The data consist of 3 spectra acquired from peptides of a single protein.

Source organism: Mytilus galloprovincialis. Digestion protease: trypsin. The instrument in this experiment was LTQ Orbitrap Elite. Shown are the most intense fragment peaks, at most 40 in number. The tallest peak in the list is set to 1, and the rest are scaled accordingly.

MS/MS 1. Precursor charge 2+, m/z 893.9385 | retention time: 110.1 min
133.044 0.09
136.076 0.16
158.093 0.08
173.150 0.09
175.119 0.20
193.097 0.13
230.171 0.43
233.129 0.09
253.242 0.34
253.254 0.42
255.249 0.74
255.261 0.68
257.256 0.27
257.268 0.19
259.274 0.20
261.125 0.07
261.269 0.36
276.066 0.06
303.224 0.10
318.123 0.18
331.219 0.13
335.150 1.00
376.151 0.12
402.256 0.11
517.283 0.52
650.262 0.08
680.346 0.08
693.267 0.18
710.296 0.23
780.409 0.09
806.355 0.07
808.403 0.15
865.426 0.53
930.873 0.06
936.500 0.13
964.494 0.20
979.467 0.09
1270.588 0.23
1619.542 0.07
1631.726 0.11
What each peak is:
y1: 175.119
y2: 335.150
y5: 710.296
y8: 979.467
y10: 1270.588
b1: 331.219
b2: 402.256
b3: 517.283
b4: 680.346
b5: 808.403
b6: 865.426
b7: 964.494
y1-NH3: 158.093
y2-NH3: 318.123
y5-NH3: 693.267
y6-NH3: 806.355
a1: 303.224
a5: 780.409
a7: 936.500
int(PY-CO): 233.129
int(PY): 261.125
int(DC[Carbamidomethyl]): 276.066
int(PYD): 376.151
imm C(cam): 133.044
imm Y: 136.076
whole tag: 230.171
Candidates, best first:
  [TMT6plex]-TADYQGVIPYDC[Carbamidomethyl]R, confident

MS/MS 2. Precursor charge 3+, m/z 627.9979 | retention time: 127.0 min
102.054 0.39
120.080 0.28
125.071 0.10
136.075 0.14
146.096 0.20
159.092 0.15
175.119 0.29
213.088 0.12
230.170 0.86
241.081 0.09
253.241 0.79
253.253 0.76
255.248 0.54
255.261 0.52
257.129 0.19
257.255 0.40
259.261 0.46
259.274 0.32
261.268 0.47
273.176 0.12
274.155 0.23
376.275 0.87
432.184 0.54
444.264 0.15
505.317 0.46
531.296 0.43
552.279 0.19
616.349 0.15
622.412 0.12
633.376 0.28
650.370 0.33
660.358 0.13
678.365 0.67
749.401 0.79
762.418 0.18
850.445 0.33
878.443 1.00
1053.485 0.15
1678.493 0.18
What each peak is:
y1: 376.275
y2: 505.317
y3: 633.376
y4: 762.418
b2: 444.264
b3: 531.296
b4: 678.365
b5: 749.401
b6: 878.443
y3-NH3: 616.349
b4-H2O: 660.358
a4: 650.370
a6: 850.445
imm E: 102.054
imm F: 120.080
whole tag: 230.170
Candidates, best first:
  [TMT6plex]-VDSFAEIEEQEK[TMT6plex], confident

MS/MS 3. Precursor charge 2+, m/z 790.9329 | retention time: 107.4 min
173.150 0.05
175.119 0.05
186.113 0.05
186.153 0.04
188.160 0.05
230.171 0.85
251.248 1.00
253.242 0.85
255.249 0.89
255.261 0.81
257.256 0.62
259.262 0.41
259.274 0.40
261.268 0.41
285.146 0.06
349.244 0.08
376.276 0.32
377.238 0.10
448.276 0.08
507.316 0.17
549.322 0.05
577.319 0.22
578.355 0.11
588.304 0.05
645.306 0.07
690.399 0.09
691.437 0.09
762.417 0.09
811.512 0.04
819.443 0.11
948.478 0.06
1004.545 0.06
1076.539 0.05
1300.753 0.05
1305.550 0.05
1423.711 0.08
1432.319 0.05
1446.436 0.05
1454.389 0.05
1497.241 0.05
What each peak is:
y1: 376.276
y4: 762.417
y6: 1004.545
b1: 377.238
b2: 448.276
b3: 577.319
b4: 690.399
b5: 819.443
b6: 948.478
b7: 1076.539
a1: 349.244
a3: 549.322
whole tag: 230.171
Candidates, best first:
  [TMT6plex]-FAEIEEQEK[TMT6plex], confident

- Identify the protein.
  ZP domain-containing protein (MGAL_10B092355A, A0A8B6GHH0).

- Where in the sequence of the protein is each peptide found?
  TADYQGVIPYDCR (203-215), VDSFAEIEEQEK (301-312), FAEIEEQEK (304-312).

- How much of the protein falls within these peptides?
  That is 25 of 391 residues, so 6%.